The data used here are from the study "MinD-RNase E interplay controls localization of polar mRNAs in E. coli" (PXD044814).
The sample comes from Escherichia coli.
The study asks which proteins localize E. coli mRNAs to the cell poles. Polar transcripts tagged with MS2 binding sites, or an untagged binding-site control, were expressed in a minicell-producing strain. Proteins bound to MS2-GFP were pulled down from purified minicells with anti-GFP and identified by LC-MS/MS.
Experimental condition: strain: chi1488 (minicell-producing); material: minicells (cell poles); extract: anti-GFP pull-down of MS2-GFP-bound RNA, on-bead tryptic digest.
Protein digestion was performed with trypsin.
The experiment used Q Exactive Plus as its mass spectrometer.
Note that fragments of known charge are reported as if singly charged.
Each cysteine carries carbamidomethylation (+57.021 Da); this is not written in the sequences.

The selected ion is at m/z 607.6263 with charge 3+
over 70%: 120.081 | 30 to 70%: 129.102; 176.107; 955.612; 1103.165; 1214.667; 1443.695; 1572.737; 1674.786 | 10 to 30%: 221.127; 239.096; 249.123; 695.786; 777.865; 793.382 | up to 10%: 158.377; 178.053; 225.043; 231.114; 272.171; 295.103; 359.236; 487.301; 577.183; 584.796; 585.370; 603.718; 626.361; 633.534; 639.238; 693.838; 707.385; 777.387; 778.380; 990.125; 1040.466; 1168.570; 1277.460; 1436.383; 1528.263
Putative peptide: FTEGAFKDW(+31.99)GYQLAR 90%
PTMs: dioxidation on W9; Elemental formula: C84H117N21O25; Monoisotopic mass: 1819.8529 Da; Precursor error: +2.3 ppm; Explained intensity: 46%; Bond coverage: 8 of 14; Protein: Isocitrate dehydrogenase [NADP] (icd, P08200); Neutral mass: 1819.857 Da; Order not shown by the fragments: F1-T2, A5-F6, D8-W9, G10-Y11, L13-R15
Fragment assignments: imm F (120.081); y13+ (1572.737); y12+ (1443.695); a2+ (221.127); b2+ (249.123); y13-H2O++ (777.865); y6+ (707.385); y3+ (359.236); y9+ (1168.570); b2-H2O+ (231.114); y4+ (487.301); y8+ (1040.466); y11++ (693.838); y9++ (584.796)